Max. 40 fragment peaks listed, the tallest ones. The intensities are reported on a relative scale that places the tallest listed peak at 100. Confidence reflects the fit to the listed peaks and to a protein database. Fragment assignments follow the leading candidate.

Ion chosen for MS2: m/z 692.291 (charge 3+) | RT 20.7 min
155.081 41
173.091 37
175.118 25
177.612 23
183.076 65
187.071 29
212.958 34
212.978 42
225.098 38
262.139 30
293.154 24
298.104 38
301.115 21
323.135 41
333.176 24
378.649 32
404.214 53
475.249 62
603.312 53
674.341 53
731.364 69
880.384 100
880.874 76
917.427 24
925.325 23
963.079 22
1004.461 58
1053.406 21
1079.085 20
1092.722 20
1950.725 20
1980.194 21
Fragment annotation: 173.091 is a2, 183.076 is b2-H2O, 187.071 is AD internal, 262.139 is y2, 293.154 is y6-H2O 2+, 298.104 is b3-H2O, 333.176 is y3, 404.214 is y4, 475.249 is y5, 603.312 is y6, 674.341 is y7, 731.364 is y8, 880.384 is y17 2+, 917.427 is y10, 925.325 is b8-H2O, 1004.461 is y11
Rank 1: EADPDDHYQSGEGAQAAADK
Match confidence: almost certain
Modified residues: none
Elemental formula: C84H123N25O37
Theoretical neutral mass: 2073.8512 Da
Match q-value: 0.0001
Neutral mass: 2073.851 Da
Residues whose order the peaks leave open: E1-D3, P4-Q9, G11-E12, D19-K20

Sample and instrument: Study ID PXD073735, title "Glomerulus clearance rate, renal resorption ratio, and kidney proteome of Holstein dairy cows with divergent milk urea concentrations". Organism(s): Bos taurus. Sample conditions: strain: German Holstein; material: kidney cortex and medulla; medium: total mixed ration, 15% crude protein. Cleaved with trypsin. Spectra were acquired on Q Exactive HF.